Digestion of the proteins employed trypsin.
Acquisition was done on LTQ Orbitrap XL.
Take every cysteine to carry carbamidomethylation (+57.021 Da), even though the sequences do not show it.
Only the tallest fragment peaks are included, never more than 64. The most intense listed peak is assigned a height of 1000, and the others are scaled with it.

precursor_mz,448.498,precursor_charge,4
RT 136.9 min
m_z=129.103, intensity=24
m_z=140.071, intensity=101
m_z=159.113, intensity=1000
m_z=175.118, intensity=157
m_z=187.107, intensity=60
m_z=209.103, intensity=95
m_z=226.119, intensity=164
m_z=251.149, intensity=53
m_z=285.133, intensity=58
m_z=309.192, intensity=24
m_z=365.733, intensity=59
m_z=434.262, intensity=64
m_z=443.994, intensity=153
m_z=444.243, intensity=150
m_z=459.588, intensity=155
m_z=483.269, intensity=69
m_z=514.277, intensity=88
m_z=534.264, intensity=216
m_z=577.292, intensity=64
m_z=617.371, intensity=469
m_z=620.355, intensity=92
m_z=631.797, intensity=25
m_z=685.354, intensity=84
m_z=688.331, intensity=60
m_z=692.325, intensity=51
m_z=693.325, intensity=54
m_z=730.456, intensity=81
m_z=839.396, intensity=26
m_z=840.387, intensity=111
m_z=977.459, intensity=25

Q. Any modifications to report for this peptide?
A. No modifications to list.

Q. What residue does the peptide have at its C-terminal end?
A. R, that is, arginine.

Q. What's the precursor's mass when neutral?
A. 1789.963 Da, i.e. (m/z − 1.00728) × 4.

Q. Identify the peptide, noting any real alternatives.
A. ETLAHVICHIGGSLKR - very strong

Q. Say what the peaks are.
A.
y1 175.118
y6 617.371
y6(2+) 309.192
y7 730.456
y7(2+) 365.733
y8(2+) 434.262
y9(2+) 514.277
y11(2+) 620.355
y12(3+) 459.588
y13(3+) 483.269
b13(2+) 688.331
b5-H2O 534.264
prec-H2O(4+) 443.994
prec-NH3(4+) 444.243
internal AH 209.103
internal HI 251.149

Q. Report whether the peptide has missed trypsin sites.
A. 1, namely after K15.

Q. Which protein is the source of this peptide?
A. ATP-binding protein (PP_3988, Q88FU4), residues 97 to 112.

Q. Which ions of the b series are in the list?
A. b13.

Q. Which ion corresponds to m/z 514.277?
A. The peak at m/z 514.277 is the ion y9(2+), which here means the last 9 residues (CHIGGSLKR), charge 2+.